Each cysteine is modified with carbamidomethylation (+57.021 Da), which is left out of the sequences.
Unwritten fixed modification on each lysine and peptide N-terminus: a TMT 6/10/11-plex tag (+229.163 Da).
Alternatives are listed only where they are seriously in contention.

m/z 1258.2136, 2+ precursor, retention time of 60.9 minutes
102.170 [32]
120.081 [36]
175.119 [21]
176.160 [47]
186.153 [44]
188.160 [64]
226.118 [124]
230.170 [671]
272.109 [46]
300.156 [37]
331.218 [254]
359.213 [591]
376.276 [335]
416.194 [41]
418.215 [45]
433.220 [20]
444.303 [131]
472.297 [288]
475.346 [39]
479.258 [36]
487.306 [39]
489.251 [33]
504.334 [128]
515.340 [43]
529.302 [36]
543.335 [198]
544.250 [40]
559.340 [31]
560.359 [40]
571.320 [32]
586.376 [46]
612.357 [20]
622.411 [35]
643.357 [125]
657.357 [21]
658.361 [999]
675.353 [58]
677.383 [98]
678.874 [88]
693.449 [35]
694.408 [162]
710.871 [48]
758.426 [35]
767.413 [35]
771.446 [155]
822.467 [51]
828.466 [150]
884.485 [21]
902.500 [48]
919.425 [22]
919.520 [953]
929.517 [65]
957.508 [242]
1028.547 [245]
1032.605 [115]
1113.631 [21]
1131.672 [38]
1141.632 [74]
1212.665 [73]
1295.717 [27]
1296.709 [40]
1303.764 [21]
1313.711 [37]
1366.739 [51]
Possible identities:
  EIADLGEALATAVIPQW(kyn)QK [very likely]
Modifications: oxidation to kynurenine on W17; Calculated mass: 2514.4099 Da; Mass error: +1.1 ppm; Intensity explained: 84%; Neutral mass: 2514.413 Da
Fragment ions: 658.361: b4, 919.520: y5, 230.170: cleaved tag, 359.213: b1, 376.276: y1, 472.297: b2, 331.218: a1, 1028.547: b8, 957.508: b7, 543.335: b3, 694.408: y3, 771.446: b5, 828.466: b6, 444.303: a2, 504.334: y2, 226.118: int PQ, 1032.605: y6, 677.383: y3-NH3, 1141.632: b9, 1212.665: b10, 929.517: a7, 822.467: y4, 1366.739: b12-H2O, 902.500: y5-NH3, 515.340: a3, 416.194: int PQW(kyn), 544.250: int PQW(kyn)Q, 487.306: y2-NH3, 1131.672: y7, 300.156: int IAD, 1313.711: b11, 1113.631: a9, 1303.764: y9

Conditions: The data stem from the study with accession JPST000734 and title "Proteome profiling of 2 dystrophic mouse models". The origin of the sample is Mus musculus. The protease here was trypsin. MS2 spectra: HCD, acquired on Q Exactive.